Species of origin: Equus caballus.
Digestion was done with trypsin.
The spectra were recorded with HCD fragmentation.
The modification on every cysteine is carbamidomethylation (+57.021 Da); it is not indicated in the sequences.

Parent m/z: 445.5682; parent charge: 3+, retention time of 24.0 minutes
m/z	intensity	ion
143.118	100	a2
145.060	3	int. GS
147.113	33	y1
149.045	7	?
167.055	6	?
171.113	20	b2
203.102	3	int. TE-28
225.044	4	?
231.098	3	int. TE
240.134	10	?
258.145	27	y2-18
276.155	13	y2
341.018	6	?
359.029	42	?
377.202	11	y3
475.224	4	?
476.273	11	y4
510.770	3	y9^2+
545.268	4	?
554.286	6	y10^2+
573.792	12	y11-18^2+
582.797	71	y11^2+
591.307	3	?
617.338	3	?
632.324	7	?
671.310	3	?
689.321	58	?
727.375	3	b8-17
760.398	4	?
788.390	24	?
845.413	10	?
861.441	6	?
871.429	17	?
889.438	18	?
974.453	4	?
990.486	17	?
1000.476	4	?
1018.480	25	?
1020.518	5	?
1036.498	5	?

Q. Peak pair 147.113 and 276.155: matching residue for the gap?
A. The residue matching the gap of 129.042 is glutamate (E), residue mass 129.043.

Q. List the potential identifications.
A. AVGSSSRVDVTEK (prob. 99%)

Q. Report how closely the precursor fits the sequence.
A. Calculation gives m/z 445.5685, hence an error of -0.7 ppm.